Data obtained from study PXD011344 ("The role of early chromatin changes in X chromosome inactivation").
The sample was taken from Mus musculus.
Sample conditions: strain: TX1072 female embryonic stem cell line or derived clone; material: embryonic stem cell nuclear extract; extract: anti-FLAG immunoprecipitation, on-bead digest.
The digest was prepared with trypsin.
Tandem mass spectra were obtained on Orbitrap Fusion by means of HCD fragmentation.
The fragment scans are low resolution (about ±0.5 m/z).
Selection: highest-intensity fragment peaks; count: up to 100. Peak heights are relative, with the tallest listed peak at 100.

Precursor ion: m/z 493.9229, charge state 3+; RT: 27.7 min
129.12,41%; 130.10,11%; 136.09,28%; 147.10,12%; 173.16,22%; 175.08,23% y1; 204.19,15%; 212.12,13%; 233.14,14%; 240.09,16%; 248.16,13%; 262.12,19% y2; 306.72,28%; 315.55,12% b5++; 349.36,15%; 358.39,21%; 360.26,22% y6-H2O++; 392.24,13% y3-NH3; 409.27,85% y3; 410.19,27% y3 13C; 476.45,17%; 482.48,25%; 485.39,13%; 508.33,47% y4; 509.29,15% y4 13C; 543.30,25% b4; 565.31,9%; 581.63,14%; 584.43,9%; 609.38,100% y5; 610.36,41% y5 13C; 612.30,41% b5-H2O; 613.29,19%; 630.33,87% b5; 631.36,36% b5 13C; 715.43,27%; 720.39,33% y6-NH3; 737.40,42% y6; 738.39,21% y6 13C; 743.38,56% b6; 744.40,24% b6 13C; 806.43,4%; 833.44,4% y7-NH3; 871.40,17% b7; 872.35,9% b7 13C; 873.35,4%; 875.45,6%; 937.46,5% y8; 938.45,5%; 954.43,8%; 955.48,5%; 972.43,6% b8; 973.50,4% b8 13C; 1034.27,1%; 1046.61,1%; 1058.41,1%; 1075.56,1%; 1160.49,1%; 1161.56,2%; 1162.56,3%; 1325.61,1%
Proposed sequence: ERQESLQTVFSR 99%
Chemical formula: C62H102N20O22 | Theoretical neutral mass: 1478.7478 Da | Precursor mass error: -0.6 ppm | Share of listed intensity explained: 66% | Bond coverage: 8 of 11 | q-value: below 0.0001 | Protein: Microtubule-actin cross-linking factor 1, isoforms 1/2/3/4 (Macf1, Q9QXZ0) | Protein positions: 4417-4428 | Residues whose order the peaks leave open: E1-E4